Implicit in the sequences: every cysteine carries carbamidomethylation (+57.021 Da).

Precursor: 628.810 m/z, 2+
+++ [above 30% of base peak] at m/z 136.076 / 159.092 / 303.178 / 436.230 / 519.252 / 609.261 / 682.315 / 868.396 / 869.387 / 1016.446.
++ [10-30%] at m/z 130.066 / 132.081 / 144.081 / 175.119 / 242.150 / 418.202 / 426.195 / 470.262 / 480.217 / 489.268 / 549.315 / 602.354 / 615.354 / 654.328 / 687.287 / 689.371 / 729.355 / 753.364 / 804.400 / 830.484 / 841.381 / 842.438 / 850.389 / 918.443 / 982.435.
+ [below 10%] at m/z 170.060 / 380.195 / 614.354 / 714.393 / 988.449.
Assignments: 175.119 is y1 +R, 729.355 is y5, 842.438 is y6 +L, 136.076 is immonium Y, 159.092 is immonium W
Best hit: NNWLEYYVR
Assignment confidence: 90%
PTMs: none; Formula: C59H81N15O16; Monoisotopic mass: 1255.5986 Da; Intensity explained: 17%; Bonds covered: 3 of 8; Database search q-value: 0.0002; From protein: Activator of Hsp90 ATPase AHSA1-like N-terminal domain-containing protein (SMACR_00671, A0A8S8ZWQ8); Taxon: Sordaria macrospora

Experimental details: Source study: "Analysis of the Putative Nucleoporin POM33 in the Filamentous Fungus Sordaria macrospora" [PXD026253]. Species sampled: Sordaria macrospora. Experimental condition: material: mycelium; medium: biomalt maize medium (BMM), liquid; time: 3 days growth; extract: anti-TagRFP-T pulldown, in-gel tryptic digest. The peptides come from proteins digested with trypsin. Acquisition was done on Q Exactive HF. Fragment m/z values are singly charged equivalents where a charge could be assigned, and as recorded otherwise.